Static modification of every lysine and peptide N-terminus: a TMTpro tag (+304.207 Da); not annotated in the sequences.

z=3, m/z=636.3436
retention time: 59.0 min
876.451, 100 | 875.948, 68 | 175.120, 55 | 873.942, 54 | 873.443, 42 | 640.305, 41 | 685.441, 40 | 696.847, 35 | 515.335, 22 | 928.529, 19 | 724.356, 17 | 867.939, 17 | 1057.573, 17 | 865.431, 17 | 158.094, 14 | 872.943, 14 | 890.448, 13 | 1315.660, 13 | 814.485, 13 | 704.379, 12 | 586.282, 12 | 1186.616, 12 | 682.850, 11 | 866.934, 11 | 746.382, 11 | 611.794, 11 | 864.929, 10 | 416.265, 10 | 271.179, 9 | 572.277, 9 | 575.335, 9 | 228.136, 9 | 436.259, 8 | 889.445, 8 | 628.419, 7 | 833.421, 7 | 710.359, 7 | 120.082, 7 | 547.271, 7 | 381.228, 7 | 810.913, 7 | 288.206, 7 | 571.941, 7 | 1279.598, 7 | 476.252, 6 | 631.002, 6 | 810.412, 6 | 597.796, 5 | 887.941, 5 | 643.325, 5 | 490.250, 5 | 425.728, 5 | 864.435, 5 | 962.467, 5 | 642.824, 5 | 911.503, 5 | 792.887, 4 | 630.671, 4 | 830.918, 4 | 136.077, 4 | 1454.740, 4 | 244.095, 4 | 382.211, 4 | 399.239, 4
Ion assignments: [(175.12, "y1"), (288.21, "y2"), (416.27, "y3"), (515.34, "y4"), (628.42, "y5"), (685.44, "y6"), (814.49, "y7"), (928.53, "y8"), (1057.57, "y9"), (1186.62, "y10"), (1315.66, "y11"), (436.26, "b1"), (425.73, "b4²⁺"), (490.25, "b5²⁺"), (547.27, "b6²⁺"), (611.79, "b7²⁺"), (1279.60, "b8"), (640.31, "b8²⁺"), (696.85, "b9²⁺"), (746.38, "b10²⁺"), (810.41, "b11²⁺"), (158.09, "y1-NH3"), (271.18, "y2-NH3"), (399.24, "y3-NH3"), (911.50, "y8-NH3"), (1454.74, "y12-NH3"), (575.34, "b2-NH3"), (704.38, "b3-NH3"), (833.42, "b4-NH3"), (962.47, "b5-NH3"), (630.67, "p-NH3³⁺"), (228.14, "internal VQ"), (244.10, "internal EN"), (631.00, "p-NH3³⁺ isotope"), (810.91, "b11²⁺ isotope")]
What it could be:
1) MREEENEGIVQLR [0.99]
Theoretical neutral mass: 1905.9903 Da
Precursor mass error: +9.8 ppm
Intensity explained: 48%
Observed mass: 1906.009 Da

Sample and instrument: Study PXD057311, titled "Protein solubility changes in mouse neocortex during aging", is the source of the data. Organism of origin: Mus musculus. The sample: run type: fraction series; material: neocortex; fraction: basic pH fraction 42. Protease for the digest: trypsin. Instrument: Orbitrap Exploris 480, HCD.